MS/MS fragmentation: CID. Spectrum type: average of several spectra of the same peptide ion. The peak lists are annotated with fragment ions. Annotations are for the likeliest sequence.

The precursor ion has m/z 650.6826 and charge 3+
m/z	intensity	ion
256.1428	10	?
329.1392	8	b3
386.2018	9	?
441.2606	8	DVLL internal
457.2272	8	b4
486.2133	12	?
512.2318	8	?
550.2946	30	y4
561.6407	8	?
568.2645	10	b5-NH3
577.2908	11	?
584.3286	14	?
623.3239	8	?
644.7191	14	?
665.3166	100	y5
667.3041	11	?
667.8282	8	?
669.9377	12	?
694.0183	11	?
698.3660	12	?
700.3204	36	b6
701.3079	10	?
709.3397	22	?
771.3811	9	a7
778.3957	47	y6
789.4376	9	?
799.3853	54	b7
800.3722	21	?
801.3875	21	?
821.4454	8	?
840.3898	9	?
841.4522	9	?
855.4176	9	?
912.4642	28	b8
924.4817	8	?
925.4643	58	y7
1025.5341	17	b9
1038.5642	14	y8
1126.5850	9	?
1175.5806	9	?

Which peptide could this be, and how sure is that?
DVNKQDVLLFIDN[+0.9840]IFR
ID confidence: 0.99
Could also be: n/a

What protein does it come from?
ATP synthase subunit beta, chloroplastic (atpB, P00827), residues 262 to 277.